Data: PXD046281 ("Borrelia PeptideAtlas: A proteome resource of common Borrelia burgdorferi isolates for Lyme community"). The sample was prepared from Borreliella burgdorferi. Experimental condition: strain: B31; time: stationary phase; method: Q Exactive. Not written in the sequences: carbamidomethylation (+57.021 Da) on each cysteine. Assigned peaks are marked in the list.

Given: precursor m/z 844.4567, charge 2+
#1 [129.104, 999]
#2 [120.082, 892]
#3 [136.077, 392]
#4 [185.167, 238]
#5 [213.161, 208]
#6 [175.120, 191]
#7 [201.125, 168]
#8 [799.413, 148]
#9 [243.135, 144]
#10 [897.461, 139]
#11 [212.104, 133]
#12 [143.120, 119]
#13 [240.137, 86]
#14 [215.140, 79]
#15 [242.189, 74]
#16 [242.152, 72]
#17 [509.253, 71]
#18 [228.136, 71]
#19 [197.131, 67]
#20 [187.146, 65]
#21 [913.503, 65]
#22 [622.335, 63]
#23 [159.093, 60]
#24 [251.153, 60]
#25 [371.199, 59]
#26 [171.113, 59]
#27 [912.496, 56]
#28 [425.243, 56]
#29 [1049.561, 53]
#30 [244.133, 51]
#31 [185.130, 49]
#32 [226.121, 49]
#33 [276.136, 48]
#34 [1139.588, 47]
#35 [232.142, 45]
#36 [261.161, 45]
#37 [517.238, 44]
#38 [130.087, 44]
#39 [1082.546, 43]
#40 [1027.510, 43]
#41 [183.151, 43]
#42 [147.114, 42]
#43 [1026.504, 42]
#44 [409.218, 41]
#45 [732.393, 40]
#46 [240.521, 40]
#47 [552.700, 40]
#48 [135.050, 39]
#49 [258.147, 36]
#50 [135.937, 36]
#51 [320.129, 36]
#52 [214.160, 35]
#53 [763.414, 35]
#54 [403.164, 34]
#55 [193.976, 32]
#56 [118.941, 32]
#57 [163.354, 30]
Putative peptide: unidentified
Measured neutral mass: 1686.899 Da